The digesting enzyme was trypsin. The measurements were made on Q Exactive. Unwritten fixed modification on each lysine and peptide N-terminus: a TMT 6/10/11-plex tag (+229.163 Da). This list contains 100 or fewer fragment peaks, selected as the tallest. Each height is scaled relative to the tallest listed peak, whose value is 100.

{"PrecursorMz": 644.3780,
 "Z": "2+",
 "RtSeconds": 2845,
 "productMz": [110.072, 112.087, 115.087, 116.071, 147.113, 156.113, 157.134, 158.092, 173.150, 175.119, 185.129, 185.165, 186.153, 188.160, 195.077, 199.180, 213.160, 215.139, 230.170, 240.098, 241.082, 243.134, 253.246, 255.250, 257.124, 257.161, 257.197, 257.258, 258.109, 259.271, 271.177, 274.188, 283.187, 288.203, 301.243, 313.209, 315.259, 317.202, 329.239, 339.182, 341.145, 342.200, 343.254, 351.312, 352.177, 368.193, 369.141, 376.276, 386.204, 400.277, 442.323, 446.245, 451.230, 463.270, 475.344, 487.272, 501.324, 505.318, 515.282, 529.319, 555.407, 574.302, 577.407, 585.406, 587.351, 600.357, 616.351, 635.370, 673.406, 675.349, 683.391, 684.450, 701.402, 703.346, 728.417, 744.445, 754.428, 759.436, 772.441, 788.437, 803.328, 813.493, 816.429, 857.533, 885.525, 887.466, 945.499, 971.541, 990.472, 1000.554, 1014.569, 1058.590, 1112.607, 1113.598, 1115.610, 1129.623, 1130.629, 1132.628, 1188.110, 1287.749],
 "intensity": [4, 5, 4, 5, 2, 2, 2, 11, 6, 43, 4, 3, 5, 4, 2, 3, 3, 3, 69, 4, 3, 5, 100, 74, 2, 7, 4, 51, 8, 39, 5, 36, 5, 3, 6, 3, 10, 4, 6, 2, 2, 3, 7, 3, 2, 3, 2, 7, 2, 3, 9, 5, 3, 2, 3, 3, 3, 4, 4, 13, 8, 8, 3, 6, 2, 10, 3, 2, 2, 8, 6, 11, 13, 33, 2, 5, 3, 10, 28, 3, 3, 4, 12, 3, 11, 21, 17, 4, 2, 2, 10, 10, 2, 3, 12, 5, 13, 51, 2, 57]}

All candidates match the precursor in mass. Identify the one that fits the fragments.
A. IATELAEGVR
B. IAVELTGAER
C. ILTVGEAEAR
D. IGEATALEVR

Answer: D, IGEATALEVR. Counting the matched b and y ions gives 5 for A, 3 for B, 3 for C and 13 for D.

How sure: very high
Peaks accounted for:
112.087,immonium R-NH3
158.092,y1-NH3
175.119,y1
230.170,whole tag
240.098,GEA-H2O internal
257.161,y2-NH3
258.109,GEA internal
274.188,y2
315.259,a1
342.200,LEV internal
343.254,b1
386.204,y3-NH3
400.277,b2
501.324,a3
529.319,b3
587.351,y5
600.357,b4
635.370,p-H2O^2
673.406,a5
683.391,b5-H2O
701.402,b5
744.445,a6
754.428,b6-H2O
759.436,y7
772.441,b6
857.533,a7
885.525,b7
945.499,y9
1014.569,b8
1287.749,p